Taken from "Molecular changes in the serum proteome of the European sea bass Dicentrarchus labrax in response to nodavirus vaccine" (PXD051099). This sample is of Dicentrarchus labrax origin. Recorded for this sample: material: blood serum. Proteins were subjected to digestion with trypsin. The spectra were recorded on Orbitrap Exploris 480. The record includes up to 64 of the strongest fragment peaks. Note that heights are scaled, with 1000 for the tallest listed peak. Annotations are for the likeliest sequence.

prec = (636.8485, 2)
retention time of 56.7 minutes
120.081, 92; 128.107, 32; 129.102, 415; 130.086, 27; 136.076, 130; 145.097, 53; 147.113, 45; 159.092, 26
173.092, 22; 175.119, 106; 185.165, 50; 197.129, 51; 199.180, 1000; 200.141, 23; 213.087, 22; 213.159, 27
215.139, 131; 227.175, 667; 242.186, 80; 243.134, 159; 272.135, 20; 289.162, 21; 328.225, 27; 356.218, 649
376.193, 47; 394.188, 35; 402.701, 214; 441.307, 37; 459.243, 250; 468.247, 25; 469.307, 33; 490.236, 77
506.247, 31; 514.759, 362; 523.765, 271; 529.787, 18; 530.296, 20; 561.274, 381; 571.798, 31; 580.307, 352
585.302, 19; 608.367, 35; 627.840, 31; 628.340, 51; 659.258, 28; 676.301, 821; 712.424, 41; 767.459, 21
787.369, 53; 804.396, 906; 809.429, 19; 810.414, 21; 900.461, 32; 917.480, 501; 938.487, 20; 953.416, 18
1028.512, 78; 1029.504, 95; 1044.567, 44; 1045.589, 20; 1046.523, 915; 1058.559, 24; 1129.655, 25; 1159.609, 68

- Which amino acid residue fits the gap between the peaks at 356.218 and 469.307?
  That is a gap of 113.089, so it matches leucine or isoleucine (L/I) (residue mass 113.084).

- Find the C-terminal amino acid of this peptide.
  Arginine, R.

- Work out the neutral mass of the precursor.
  Taking the proton mass 1.00728 off the m/z and then multiplying by 2 gives 1271.682 Da.

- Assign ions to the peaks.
  y1 175.12
y2 289.16
y3 376.19
y4 490.24
y5 561.27
y6 676.30
y7 804.40
y7++ 402.70
y8 917.48
y8++ 459.24
y9 1046.52
y9++ 523.77
y10 1159.61
y10++ 580.31
b2 227.18
b3 356.22
b4 469.31
b6 712.42
y2-NH3 272.14
y7-NH3 787.37
y7-NH3++ 394.19
y8-NH3 900.46
y9-H2O 1028.51
y9-NH3 1029.50
y9-H2O++ 514.76
y10-NH3++ 571.80
a2 199.18
a3 328.23
a4 441.31
p-H2O++ 627.84
p-NH3++ 628.34
internal-IE-CO 215.14
internal-IK 242.19
internal-IE 243.13

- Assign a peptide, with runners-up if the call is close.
  IIEIKDANSNR
Certainty: near certain, 99%

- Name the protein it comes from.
  Alpha-2-macroglobulin (LOC127362163, A0A8P4KEH9), residues 162 to 172; the same sequence is also encoded elsewhere (other genes: 1).